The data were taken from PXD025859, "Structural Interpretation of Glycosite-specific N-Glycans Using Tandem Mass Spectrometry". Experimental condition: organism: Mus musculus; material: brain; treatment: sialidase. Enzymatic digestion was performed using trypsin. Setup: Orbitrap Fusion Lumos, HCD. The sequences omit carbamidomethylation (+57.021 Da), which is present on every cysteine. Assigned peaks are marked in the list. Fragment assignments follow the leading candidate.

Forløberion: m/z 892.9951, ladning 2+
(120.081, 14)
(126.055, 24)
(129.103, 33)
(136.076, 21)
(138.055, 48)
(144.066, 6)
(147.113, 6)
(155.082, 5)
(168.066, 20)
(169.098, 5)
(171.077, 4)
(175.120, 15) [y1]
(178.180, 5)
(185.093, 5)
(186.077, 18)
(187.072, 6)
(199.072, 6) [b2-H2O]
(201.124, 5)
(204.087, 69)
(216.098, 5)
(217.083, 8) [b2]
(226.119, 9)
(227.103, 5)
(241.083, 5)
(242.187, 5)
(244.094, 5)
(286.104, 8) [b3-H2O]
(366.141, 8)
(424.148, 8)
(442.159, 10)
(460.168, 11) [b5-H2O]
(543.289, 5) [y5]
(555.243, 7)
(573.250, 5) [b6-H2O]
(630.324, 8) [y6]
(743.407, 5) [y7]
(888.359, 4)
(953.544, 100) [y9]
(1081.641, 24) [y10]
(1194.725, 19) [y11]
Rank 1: ESSSSILKPLISPAAER (confident)
Mods: none
Elemental formula: C77H133N21O27
Explained intensity: 37%
Cleavages seen: 8 of 16
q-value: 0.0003
Neutral mass: 1783.976 Da
Peptide ends: one end was not made by the enzyme